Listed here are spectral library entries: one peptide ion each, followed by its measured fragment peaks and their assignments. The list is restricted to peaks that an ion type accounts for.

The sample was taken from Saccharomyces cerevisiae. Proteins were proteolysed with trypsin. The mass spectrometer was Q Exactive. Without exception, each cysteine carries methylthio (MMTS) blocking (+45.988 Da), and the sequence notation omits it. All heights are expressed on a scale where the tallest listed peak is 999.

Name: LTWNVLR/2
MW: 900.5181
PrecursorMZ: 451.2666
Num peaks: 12
72.081 723 imm V
74.061 96 imm T
86.097 999 imm L/I
159.091 131 imm W
175.119 252 y1
187.144 298 a2
197.128 497 b2-H2O
215.139 115 b2
288.202 84 y2
501.313 190 y4
687.392 270 y5
788.439 93 y6
Confidence: 99%

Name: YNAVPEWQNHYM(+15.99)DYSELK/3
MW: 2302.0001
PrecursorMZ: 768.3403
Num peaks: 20
159.091 55 imm W
186.087 56 internal NA
199.107 60 internal PE-CO
217.081 60 internal SE
227.101 138 internal PE
250.118 61 a2
260.196 179 y2
261.086 124 b2-NH3
278.112 999 b2
349.149 850 b3
476.273 61 y4
541.242 37 internal PEWQ
639.331 120 y5
736.354 133 y6-H2O
792.340 58 internal PEWQNH
896.399 199 y14-CH4SO^2
928.394 219 y14^2
1064.455 66 y8
1201.525 76 y9
1315.566 62 y10
Confidence: 99%

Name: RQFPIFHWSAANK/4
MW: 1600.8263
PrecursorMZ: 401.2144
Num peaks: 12
120.081 999 imm F
129.102 311 y1-H2O
130.086 36 y1-NH3
147.112 115 y1
159.091 35 imm W
257.171 109 a2
261.155 37 y2
285.166 438 b2
404.239 168 a3
432.233 259 b3
490.260 59 y5
676.333 101 y6
Confidence: 99%